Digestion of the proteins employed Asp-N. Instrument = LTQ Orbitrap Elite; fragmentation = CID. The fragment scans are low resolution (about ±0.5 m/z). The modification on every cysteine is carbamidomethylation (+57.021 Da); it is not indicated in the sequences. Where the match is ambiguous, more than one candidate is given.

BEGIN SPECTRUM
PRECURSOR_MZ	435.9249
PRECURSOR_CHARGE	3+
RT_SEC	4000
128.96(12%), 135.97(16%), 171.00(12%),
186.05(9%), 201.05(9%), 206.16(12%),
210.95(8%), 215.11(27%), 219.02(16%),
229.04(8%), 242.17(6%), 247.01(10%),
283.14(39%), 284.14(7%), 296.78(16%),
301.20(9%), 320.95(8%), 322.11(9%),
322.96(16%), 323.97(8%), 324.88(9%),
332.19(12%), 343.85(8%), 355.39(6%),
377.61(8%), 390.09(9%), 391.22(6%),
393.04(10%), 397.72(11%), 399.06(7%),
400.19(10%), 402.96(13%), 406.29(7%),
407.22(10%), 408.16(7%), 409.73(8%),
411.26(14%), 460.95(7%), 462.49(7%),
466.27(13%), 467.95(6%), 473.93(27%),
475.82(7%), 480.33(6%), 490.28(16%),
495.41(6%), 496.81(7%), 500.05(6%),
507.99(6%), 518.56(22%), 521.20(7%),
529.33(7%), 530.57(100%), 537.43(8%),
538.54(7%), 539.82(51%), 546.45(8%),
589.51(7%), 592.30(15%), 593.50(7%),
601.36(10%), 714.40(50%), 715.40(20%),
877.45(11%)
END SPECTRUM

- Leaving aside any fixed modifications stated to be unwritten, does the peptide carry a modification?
  No, none to report.

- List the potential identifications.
    DMIKLIYPGKK (0.99)

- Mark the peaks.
    135.97 imm(Y)
  215.11 y4(2+)
  219.02 a2
  229.04 b2-H2O
  247.01 b2
  296.78 y5(2+)
  301.20 b5(2+)
  332.19 y3
  397.72 y10(3+)
  409.73 y7(2+)
  411.26 y4-H2O
  473.93 y8(2+)
  530.57 y9(2+)
  592.30 y5
  593.50 y5 13C
  601.36 b5
  714.40 b6
  715.40 b6 13C
  877.45 b7